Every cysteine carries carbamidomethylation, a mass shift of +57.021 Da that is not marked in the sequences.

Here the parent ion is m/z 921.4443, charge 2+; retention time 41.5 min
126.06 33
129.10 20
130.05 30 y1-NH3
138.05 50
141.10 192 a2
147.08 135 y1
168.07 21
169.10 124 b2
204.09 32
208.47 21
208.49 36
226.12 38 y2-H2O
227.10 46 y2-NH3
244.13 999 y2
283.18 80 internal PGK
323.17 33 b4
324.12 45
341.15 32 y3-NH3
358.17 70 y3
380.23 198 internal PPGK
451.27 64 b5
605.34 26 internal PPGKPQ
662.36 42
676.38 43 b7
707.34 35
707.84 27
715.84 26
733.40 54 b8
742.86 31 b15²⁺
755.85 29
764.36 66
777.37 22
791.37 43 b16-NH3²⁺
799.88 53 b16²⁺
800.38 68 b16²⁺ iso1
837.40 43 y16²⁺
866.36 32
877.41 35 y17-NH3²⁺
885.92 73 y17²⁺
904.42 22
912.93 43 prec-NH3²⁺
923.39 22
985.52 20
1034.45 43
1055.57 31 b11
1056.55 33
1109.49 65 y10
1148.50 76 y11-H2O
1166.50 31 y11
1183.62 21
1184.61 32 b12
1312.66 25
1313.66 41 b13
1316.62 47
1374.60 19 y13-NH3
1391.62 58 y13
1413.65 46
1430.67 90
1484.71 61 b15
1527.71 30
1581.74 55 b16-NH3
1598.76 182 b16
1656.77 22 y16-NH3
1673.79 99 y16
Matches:
* APPGKPQGPPQQ(+0.98)EGNNPQ, probability 40%
* APPGKPQGPPQ(+0.98)QEGNNPQ, probability 35%
* APPGKPQGPPQQEGN(+0.98)NPQ, probability 25%
Observed mass: 1840.874 Da

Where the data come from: The specimen is from Homo sapiens. The spectra were recorded with HCD fragmentation.